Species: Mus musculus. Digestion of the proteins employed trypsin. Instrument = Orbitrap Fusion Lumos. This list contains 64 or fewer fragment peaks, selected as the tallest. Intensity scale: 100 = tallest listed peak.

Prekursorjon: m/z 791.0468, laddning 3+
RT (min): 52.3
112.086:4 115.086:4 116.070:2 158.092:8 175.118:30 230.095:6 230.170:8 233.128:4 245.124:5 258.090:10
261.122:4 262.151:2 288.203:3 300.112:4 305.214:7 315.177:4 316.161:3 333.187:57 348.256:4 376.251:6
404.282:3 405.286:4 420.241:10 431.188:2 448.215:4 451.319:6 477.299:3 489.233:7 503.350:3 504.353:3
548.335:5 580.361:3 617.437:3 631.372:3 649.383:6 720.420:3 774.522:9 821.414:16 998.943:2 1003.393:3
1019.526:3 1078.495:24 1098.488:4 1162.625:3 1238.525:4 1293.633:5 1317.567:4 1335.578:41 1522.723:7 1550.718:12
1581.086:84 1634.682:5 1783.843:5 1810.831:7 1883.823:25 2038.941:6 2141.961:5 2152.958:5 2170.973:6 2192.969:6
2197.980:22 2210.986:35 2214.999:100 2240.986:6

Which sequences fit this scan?
[+304.2071]-ATATAC[+57.0215]RPC[+57.0215]PC[+57.0215]PYIDASR
How sure: 0.99
Also possible: none in contention

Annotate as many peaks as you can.
175.118: y1 +R | 262.151: y2 +S | 333.187: y3 +A | 448.215: y4 +D | 821.414: y7 +PYI | 1078.495: y9 +PC[+57.0215] | 1238.525: y10 +C[+57.0215] | 1335.578: y11 +P | 376.251: b1 +[+304.2071]-A | 477.299: b2 +T | 548.335: b3 +A | 649.383: b4 +T | 720.420: b5 +A | 1293.633: b9 | 1550.718: b11 +PC[+57.0215] | 1810.831: b13 +PY | 2038.941: b15 +ID | 158.092: y1-NH3 | 245.124: y2-NH3 | 315.177: y3-H2O | 316.161: y3-NH3 | 431.188: y4-NH3 | 1317.567: y11-H2O | 1634.682: y13-NH3 | 631.372: b4-H2O | 1019.526: b7-NH3 | 348.256: a1 | 1522.723: a11 | 489.233: int. PYID | 112.086: R-NH3 immonium | 305.214: intact tag

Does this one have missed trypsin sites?
Zero.

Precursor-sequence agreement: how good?
Calculation gives m/z 791.0474, hence an error of -0.7 ppm.